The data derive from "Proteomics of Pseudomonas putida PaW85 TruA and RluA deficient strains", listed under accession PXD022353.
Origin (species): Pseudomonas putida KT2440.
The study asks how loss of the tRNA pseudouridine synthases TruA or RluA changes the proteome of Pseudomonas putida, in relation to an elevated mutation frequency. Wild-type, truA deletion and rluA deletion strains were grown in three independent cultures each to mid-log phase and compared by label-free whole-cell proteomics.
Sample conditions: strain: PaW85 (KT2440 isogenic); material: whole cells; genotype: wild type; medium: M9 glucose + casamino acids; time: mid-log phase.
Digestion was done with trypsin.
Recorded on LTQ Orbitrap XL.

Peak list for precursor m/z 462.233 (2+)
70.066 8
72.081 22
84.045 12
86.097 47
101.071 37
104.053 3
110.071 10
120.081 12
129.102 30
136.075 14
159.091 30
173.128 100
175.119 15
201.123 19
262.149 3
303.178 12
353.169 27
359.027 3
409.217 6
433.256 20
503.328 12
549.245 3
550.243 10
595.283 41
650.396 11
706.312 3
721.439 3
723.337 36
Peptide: SLQGEFSR - 99%
Mods: none; Theoretical neutral mass: 922.4508 Da; Matched intensity: 65%; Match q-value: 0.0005; Protein: tRNA modification GTPase MnmE (mnmE, P0A175); Organism: Pseudomonas putida; Measured neutral mass: 922.451 Da
Ions assigned: a2 at 173.128, immonium L/I at 86.097, y5 at 595.283, immonium Q at 101.071, y6 at 723.337, y6-H2O++ at 353.169, b2 at 201.123, y1 at 175.119, immonium F at 120.081, immonium E-H2O at 84.045, y3 at 409.217, y6-NH3 at 706.312, y2 at 262.149